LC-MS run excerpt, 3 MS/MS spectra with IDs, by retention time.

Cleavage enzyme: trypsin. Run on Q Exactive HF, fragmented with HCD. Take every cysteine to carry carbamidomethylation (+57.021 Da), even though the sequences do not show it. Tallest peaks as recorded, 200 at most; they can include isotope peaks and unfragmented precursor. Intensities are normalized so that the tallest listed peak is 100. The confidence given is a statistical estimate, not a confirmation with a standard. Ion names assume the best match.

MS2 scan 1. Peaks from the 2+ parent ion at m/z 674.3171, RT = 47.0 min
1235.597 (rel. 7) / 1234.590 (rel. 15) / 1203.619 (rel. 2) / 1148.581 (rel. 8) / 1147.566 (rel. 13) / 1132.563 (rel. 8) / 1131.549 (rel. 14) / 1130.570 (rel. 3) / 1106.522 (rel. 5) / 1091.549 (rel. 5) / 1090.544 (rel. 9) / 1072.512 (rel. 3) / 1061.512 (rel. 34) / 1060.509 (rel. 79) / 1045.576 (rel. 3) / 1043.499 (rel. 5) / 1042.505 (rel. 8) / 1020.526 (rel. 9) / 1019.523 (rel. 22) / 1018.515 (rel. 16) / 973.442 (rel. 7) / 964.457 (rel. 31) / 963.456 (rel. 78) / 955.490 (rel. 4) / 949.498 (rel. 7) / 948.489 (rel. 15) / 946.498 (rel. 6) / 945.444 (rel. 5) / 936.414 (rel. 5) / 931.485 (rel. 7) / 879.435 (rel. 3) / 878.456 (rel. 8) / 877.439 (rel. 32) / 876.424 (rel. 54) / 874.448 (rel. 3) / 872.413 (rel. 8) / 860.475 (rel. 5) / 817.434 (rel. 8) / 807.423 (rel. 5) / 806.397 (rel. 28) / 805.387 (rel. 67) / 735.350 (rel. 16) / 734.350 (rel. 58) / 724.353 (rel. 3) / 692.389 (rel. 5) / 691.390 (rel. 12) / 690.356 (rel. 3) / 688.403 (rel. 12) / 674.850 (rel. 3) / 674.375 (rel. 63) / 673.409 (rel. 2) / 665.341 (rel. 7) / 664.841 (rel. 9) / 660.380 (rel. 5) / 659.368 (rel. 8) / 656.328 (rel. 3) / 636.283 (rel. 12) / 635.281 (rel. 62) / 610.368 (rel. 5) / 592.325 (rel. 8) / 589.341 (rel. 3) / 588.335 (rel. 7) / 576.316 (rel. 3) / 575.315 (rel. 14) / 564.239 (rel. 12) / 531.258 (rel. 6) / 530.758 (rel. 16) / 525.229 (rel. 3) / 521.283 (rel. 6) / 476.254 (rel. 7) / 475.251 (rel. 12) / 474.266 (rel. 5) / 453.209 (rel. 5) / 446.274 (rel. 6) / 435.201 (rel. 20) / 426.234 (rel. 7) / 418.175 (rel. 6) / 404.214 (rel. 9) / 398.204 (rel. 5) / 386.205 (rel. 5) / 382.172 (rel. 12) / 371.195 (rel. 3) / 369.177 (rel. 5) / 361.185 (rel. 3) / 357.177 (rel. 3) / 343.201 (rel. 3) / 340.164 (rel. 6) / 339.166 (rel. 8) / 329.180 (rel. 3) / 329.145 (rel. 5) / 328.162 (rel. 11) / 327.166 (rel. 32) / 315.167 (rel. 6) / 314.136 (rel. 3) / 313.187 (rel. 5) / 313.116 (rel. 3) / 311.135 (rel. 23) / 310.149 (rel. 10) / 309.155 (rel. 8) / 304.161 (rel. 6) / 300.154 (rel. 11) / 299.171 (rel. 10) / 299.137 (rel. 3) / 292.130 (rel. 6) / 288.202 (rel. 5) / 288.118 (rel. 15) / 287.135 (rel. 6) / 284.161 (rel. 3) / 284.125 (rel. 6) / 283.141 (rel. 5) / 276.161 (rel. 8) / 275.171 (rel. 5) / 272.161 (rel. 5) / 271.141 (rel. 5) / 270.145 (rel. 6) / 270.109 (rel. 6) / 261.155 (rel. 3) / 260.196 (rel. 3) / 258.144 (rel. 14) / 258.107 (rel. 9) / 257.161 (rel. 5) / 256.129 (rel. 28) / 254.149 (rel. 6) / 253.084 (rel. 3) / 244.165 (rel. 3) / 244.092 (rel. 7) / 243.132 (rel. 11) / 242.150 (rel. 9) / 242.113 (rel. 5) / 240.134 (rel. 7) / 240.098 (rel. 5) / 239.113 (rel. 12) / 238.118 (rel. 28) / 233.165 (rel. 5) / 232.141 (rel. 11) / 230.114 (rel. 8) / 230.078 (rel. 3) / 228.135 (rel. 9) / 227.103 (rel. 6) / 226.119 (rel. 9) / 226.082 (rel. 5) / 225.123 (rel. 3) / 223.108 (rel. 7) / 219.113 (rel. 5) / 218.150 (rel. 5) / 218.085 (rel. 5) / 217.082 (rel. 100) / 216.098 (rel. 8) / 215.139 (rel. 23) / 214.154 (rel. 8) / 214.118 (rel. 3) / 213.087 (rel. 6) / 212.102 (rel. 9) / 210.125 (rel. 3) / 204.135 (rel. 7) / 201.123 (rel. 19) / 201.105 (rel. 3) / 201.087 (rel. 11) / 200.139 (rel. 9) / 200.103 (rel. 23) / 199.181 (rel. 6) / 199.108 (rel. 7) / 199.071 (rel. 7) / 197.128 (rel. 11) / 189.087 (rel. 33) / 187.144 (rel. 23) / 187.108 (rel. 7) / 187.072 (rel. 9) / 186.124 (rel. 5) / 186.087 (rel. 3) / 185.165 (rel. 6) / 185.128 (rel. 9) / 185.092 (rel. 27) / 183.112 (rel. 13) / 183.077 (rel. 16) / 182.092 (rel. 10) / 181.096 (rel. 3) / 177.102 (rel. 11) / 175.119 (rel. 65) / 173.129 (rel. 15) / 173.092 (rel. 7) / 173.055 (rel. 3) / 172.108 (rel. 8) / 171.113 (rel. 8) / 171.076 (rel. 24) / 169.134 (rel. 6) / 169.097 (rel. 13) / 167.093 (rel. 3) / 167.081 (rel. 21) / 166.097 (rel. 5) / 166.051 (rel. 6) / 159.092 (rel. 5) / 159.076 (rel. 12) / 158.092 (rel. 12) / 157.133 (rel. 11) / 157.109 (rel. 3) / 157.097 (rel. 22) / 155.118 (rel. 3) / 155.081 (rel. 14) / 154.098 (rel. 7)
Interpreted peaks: {"157.10": "PS-CO internal", "157.11": "y1-H2O", "158.09": "y1-NH3", "159.08": "SA internal", "167.08": "PS-H2O internal", "169.10": "AP internal", "171.11": "AV internal", "173.09": "AE-CO internal", "175.12": "y1", "183.08": "AE-H2O internal", "185.09": "PS internal", "187.07": "DA internal", "189.09": "a2", "199.07": "b2-H2O", "201.09": "AE internal", "212.10": "SAA-H2O internal", "217.08": "b2", "218.09": "b2 M+1", "230.11": "SAA internal", "238.12": "APS-H2O internal", "242.15": "AAV internal", "256.13": "APS internal", "270.11": "b3-H2O", "284.13": "DAP internal", "287.14": "y2-NH3", "288.12": "b3", "300.15": "VAE internal", "304.16": "y2", "313.19": "AAVA internal", "327.17": "APSA internal", "329.18": "SAAV internal", "371.20": "AVAE internal", "418.18": "y3-NH3", "426.23": "PSAAV internal", "435.20": "y3", "525.23": "b6-H2O", "530.76": "y10^2+", "531.26": "y10^2+ M+1", "564.24": "y4", "635.28": "y5", "636.28": "y5 M+1", "734.35": "y6", "735.35": "y6 M+1", "805.39": "y7", "806.40": "y7 M+1", "876.42": "y8", "945.44": "y9-H2O", "963.46": "y9", "964.46": "y9 M+1", "1042.51": "y10-H2O", "1043.50": "y10-H2O M+1", "1060.51": "y10", "1061.51": "y10 M+1", "1131.55": "y11"}
Peptide candidates:
1. TDAPSAAVAEMER | confident, 99%

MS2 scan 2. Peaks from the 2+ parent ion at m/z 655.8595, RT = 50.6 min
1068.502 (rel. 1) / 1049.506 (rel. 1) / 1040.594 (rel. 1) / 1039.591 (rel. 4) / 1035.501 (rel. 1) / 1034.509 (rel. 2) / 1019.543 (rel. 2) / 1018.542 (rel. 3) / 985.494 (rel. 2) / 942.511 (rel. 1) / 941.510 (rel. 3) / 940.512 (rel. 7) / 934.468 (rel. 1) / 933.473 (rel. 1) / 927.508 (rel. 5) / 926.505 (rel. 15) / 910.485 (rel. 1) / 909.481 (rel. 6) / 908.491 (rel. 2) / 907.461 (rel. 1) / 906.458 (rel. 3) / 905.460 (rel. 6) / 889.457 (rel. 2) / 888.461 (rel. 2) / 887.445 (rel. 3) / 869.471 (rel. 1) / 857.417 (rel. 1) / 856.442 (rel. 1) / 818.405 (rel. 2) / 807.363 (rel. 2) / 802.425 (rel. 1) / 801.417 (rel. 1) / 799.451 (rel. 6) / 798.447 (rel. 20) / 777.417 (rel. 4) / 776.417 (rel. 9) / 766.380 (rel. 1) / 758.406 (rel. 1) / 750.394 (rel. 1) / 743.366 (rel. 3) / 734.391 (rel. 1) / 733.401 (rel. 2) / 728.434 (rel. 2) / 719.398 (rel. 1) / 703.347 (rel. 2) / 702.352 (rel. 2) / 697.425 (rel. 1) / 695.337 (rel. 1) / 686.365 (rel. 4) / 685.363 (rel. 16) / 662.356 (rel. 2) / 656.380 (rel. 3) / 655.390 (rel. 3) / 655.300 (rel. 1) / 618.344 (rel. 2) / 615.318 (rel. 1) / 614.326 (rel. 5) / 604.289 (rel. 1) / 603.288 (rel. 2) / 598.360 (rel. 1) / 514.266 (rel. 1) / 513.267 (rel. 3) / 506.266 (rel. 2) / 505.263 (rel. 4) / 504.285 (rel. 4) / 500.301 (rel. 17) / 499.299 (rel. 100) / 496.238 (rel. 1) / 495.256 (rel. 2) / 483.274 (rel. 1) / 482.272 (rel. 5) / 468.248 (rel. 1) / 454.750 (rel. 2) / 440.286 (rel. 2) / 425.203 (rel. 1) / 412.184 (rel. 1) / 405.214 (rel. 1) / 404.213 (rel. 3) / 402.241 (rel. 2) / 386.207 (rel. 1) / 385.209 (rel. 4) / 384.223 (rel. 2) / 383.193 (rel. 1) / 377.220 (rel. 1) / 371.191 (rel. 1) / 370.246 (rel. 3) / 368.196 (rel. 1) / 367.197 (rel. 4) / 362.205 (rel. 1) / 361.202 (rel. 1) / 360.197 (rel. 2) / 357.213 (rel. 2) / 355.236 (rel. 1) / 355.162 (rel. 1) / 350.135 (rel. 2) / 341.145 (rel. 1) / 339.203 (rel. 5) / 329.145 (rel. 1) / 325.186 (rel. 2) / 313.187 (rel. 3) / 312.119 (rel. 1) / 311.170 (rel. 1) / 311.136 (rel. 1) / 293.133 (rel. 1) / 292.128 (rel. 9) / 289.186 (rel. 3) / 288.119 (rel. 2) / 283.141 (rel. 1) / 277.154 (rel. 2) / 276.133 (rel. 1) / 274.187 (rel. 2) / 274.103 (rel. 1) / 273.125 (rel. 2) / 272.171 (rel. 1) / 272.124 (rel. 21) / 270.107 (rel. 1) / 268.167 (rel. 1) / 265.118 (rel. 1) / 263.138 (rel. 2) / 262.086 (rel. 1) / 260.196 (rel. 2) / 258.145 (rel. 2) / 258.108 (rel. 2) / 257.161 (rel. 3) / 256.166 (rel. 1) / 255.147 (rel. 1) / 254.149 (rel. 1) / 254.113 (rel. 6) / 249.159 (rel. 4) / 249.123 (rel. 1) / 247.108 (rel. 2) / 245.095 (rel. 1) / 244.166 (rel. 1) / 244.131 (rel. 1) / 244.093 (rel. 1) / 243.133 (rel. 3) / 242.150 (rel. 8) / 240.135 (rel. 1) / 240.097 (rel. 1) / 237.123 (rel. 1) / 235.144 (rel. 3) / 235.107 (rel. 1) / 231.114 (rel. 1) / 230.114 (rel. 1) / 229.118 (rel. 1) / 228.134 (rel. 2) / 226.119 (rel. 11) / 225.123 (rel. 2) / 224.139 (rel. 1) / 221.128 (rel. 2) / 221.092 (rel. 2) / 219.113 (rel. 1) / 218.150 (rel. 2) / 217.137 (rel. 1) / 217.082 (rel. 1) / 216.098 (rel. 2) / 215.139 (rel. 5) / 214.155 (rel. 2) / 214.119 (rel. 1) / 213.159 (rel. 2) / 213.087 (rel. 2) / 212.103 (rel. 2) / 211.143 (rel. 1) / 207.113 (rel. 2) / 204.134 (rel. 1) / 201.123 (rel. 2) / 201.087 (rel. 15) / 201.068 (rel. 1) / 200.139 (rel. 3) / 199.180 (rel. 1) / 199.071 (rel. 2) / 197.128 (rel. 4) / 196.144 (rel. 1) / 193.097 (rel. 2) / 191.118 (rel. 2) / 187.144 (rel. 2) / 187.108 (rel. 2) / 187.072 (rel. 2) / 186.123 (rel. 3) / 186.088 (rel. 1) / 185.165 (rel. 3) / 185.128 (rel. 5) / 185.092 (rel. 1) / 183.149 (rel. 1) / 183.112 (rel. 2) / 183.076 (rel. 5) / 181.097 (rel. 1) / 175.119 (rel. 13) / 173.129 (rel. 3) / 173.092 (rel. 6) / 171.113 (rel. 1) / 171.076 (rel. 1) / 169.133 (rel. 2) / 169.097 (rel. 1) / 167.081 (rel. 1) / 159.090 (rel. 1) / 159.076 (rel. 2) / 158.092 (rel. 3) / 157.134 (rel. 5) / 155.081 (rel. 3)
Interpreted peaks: {"157.13": "AL-CO internal", "158.09": "y1-NH3", "159.08": "AD-CO internal", "173.09": "a2", "175.12": "y1", "183.08": "b2-H2O", "185.09": "DP-CO internal", "185.13": "AL internal", "187.07": "AD internal", "200.14": "QV-CO internal", "201.09": "b2", "213.09": "DP internal", "214.16": "LQ-CO internal", "226.12": "PQ internal", "228.13": "QV internal", "242.15": "LQ internal", "244.13": "a3", "254.11": "b3-H2O", "256.17": "AAL internal", "257.16": "y2-NH3", "272.12": "b3", "273.13": "b3 M+1", "274.19": "y2", "313.19": "ALQ internal", "325.19": "PQV internal", "341.15": "DPQ internal", "355.24": "LQI internal", "357.21": "a4", "367.20": "b4-H2O", "384.22": "AALQ internal", "385.21": "b4", "412.18": "ADPQ internal", "454.75": "y8-H2O^2+", "482.27": "y4-NH3", "483.27": "y4-NH3 M+1", "495.26": "b5-H2O", "496.24": "b5-NH3", "499.30": "y4", "500.30": "y4 M+1", "513.27": "b5", "514.27": "b5 M+1", "614.33": "y5", "685.36": "y6", "686.37": "y6 M+1", "798.45": "y7", "799.45": "y7 M+1", "908.49": "y8-H2O", "926.51": "y8", "927.51": "y8 M+1", "1039.59": "y9", "1040.59": "y9 M+1"}
Peptide candidates:
1. EAALQIADPQVR | confident, 99%

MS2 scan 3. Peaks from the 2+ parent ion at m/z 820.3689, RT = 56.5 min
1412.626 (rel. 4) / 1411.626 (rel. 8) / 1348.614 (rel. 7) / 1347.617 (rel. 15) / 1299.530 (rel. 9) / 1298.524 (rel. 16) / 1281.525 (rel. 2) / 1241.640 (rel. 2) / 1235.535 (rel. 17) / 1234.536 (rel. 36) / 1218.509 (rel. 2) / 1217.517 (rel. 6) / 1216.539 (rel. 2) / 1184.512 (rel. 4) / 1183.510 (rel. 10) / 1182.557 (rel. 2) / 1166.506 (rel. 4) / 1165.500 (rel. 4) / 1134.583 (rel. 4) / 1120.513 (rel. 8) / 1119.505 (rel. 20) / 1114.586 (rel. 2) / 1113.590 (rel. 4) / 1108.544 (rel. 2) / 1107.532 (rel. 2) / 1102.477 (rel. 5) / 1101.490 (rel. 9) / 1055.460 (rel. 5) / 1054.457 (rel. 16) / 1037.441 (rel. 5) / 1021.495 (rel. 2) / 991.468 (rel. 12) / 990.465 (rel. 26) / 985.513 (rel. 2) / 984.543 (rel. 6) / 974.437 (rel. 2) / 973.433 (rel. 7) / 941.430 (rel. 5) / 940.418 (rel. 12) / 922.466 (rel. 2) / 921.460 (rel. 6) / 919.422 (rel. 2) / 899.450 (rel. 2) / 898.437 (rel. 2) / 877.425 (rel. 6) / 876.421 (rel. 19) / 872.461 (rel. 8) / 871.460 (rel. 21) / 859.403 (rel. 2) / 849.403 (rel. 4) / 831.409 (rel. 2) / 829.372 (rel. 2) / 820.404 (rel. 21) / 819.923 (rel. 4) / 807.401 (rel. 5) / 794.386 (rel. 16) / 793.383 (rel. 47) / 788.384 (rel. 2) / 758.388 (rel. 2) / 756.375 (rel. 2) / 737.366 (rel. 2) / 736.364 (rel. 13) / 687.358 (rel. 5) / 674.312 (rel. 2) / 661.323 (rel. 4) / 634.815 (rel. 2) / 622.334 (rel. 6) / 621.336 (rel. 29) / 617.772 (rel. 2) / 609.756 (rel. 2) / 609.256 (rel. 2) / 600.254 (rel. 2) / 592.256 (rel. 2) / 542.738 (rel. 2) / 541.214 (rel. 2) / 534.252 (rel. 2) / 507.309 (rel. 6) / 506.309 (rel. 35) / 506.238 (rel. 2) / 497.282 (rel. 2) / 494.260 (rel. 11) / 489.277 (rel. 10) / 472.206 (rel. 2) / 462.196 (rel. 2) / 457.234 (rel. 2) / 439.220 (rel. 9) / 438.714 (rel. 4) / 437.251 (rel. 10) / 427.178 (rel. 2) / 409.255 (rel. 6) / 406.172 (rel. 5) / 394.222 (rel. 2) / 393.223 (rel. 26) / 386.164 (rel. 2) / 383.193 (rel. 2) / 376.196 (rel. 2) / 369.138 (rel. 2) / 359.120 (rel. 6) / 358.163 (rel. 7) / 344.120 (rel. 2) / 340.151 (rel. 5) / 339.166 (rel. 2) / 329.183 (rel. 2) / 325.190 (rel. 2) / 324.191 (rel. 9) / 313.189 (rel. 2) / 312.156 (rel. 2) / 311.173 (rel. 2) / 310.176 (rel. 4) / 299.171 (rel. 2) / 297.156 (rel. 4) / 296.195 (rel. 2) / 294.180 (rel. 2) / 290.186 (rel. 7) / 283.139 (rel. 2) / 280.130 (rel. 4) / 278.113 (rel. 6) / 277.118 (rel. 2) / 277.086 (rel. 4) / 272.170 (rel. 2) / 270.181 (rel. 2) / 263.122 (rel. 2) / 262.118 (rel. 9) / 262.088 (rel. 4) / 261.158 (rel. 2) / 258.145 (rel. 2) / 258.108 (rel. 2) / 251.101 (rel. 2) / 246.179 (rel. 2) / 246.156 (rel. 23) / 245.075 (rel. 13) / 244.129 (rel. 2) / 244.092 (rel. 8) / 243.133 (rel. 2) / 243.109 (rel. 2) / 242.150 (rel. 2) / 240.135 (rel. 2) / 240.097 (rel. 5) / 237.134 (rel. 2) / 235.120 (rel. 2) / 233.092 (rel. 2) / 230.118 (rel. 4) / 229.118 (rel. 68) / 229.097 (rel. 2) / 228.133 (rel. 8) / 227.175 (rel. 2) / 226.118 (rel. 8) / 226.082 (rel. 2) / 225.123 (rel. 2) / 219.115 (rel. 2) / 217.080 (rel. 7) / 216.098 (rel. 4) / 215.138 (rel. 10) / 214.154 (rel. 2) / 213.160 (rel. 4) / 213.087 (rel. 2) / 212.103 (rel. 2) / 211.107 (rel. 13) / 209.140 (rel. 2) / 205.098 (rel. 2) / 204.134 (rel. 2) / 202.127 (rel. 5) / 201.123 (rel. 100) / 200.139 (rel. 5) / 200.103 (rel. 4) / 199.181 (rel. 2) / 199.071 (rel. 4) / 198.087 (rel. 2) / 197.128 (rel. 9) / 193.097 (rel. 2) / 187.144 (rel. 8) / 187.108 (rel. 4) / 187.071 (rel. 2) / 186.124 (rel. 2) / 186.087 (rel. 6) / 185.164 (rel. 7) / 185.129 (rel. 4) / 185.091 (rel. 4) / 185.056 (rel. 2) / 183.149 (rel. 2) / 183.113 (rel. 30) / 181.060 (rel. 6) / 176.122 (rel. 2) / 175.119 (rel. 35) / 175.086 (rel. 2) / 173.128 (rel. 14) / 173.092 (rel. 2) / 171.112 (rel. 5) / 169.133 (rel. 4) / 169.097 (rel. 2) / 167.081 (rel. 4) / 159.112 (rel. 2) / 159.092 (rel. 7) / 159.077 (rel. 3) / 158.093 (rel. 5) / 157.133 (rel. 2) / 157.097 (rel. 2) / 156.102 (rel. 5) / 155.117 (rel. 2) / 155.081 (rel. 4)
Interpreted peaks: {"158.09": "y1-NH3", "175.12": "y1", "176.12": "y1 M+1", "185.16": "VL-CO internal", "201.12": "a2", "202.13": "a2 M+1", "211.11": "b2-H2O", "213.16": "VL internal", "216.10": "EN-CO internal", "217.08": "DE-CO internal", "219.12": "FA internal", "226.08": "EN-H2O internal", "229.12": "b2", "230.12": "b2 M+1", "244.09": "EN internal", "245.08": "DE internal", "246.16": "y2", "261.16": "LF internal", "262.09": "NM(ox) internal", "324.19": "b3-H2O", "340.15": "LDE-H2O internal", "358.16": "LDE internal", "359.12": "DEN internal", "376.20": "y3-NH3", "393.22": "y3", "394.22": "y3 M+1", "439.22": "b4-H2O", "457.23": "b4", "462.20": "y8-NH3^2+", "472.21": "LDEN internal", "489.28": "y4-NH3", "506.31": "y4", "507.31": "y4 M+1", "592.26": "y10^2+", "621.34": "y5", "622.33": "y5 M+1", "736.36": "y6", "737.37": "y6 M+1", "793.38": "y7", "794.39": "y7 M+1", "876.42": "y8-CH4SO", "877.43": "y8-CH4SO M+1", "940.42": "y8", "941.43": "y8 M+1", "990.47": "y9-CH4SO", "991.47": "y9-CH4SO M+1", "1037.44": "y9-NH3", "1054.46": "y9", "1055.46": "y9 M+1", "1119.51": "y10-CH4SO", "1120.51": "y10-CH4SO M+1", "1165.50": "y10-H2O", "1166.51": "y10-H2O M+1", "1183.51": "y10", "1184.51": "y10 M+1", "1234.54": "y11-CH4SO", "1235.54": "y11-CH4SO M+1", "1298.52": "y11", "1299.53": "y11 M+1", "1347.62": "y12-CH4SO", "1348.61": "y12-CH4SO M+1", "1411.63": "y12", "1412.63": "y12 M+1"}
Peptide candidates:
1. EVLDENM(ox)GDDLFAR | confident, 99%